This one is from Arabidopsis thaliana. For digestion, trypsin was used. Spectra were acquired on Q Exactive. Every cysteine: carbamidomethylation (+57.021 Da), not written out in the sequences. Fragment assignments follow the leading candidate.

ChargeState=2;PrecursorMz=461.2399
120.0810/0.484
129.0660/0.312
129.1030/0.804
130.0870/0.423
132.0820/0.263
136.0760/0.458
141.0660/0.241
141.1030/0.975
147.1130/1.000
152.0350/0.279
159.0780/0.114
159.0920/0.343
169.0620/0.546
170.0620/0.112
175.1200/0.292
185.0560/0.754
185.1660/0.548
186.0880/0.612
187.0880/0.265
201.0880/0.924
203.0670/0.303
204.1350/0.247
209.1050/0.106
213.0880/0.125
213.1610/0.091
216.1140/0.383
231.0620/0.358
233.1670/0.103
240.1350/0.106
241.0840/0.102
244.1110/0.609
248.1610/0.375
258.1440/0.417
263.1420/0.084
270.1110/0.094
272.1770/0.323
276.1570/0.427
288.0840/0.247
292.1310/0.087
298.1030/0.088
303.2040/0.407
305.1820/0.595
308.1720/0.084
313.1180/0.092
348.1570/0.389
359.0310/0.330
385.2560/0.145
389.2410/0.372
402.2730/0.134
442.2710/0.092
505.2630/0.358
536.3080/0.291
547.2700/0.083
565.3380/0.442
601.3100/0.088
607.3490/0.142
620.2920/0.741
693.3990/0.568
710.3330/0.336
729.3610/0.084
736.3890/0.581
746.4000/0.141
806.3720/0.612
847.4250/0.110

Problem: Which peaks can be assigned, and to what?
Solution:
y1 +K: 147.1130
y2 +E: 276.1570
y3 +I: 389.2410
y4 +F: 536.3080
y5 +A: 607.3490
y6 +E: 736.3890
b2 +GQ: 186.0880
y1-H2O: 129.1030
y1-NH3: 130.0870
y2-H2O: 258.1440
y7-NH3: 847.4250
b2-NH3: 169.0620
b3-NH3: 298.1030
internal-EAF: 348.1570
Imm-F: 120.0810

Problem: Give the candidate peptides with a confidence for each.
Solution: {"GQEAFIEK": 0.99}

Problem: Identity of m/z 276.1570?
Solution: m/z 276.1570, ion y2, the last 2 residues (EK), charge 1+.